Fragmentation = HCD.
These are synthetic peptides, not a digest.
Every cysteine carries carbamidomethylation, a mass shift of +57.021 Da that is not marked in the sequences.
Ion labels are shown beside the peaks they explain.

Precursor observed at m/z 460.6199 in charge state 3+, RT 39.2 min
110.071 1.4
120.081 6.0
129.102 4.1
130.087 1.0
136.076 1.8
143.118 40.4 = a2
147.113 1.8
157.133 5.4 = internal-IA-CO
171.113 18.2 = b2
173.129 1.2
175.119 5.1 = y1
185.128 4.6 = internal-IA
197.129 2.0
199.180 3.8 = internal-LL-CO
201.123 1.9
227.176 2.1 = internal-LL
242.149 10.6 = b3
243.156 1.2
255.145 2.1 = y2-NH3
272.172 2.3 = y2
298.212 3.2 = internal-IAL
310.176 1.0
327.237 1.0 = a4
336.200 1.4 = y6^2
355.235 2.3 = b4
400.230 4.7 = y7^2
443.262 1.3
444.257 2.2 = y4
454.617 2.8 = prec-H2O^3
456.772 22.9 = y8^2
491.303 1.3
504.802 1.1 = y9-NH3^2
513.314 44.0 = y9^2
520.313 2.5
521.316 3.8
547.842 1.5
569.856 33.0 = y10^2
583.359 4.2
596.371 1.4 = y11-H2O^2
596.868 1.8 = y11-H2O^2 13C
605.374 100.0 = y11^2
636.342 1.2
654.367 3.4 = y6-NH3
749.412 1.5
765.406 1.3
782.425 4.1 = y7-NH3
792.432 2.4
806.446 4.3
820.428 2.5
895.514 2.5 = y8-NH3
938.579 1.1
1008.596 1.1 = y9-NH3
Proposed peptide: GIALLLQARATPR, 99%
PTMs: none
Elemental formula: C61H110N20O16
Monoisotopic mass: 1378.8409 Da
Intensity explained: 86%
Backbone bonds with an ion: 9 of 12